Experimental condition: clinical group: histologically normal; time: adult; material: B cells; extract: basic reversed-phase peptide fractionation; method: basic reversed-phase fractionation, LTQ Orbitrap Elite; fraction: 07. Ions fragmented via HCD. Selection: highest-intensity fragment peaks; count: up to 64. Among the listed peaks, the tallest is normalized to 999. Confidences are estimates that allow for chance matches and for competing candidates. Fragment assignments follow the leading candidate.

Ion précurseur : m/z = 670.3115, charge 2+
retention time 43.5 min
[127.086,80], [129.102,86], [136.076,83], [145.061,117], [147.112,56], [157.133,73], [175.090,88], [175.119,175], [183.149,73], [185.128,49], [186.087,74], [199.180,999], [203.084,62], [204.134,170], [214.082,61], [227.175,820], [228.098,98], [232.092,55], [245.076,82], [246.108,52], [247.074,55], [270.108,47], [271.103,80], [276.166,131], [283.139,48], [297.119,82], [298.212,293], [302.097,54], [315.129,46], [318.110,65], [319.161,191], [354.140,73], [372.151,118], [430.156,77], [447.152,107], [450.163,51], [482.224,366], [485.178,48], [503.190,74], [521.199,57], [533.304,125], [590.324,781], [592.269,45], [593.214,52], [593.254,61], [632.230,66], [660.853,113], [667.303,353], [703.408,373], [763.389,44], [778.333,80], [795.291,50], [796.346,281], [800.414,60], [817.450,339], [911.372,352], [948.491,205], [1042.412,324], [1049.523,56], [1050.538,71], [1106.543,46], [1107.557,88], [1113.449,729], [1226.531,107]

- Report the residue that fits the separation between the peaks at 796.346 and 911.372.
  Delta = 115.026; match: aspartate (D) (residue mass 115.027).

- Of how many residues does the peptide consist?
  Peptide length = 12 residues.

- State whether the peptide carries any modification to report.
  No, none to report.

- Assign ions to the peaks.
  147.112: y1 +K, 204.134: y2 +G, 319.161: y3 +D, 482.224: y4 +Y, 667.303: y6 +GQ, 796.346: y7 +E, 911.372: y8 +D, 1042.412: y9 +M, 1113.449: y10 +A, 1226.531: y11 +L, 227.175: b2 +IL, 298.212: b3 +A, 129.102: y1-H2O, 592.269: y5-H2O, 593.254: y5-NH3, 778.333: y7-H2O, 199.180: a2, 157.133: int LA-CO, 175.090: int AM-CO, 185.128: int LA, 186.087: int GQ, 203.084: int AM, 245.076: int DE, 247.074: int MD, 297.119: int EGQ-H2O, 302.097: int DEG, 315.129: int EGQ, 318.110: int AMD, 430.156: int DEGQ, 447.152: int AMDE, 136.076: immonium Y

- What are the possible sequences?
  ILAMDEGQYDGK
Estimated probability: 99%